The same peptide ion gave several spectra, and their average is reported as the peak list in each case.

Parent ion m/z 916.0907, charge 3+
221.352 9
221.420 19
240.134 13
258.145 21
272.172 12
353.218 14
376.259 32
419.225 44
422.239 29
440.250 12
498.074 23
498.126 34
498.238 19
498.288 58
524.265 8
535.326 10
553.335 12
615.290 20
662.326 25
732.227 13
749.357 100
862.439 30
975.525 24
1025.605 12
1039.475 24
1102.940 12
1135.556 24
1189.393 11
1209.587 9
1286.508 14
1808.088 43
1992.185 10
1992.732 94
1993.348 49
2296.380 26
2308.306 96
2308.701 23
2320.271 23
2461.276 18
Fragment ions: y7 (749.357) | y4 (419.225) | y8 (862.439) | y6 (662.326) | y20-H3PO4²⁺ (1039.475) | y10 (1135.556) | y9 (975.525) | b3 (258.145) | b4-H2O (353.218) | b3-H2O (240.134) | b6-H2O (553.335) | b5-H2O (440.250)
Peptide matches: {"VASISLPTSC(cam)AS(ph)AGTQC(cam)LISGWGNTK": "25%", "VASISLPTSC(cam)ASAGT(ph)QC(cam)LISGWGNTK": "25%", "VASISLPTS(ph)C(cam)ASAGTQC(cam)LISGWGNTK": "20%", "VASISLPT(ph)SC(cam)ASAGTQC(cam)LISGWGNTK": "15%"}
Too few site-determining ions to place the modification firmly.

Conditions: The origin of the sample is Escherichia coli. Frag. method: HCD.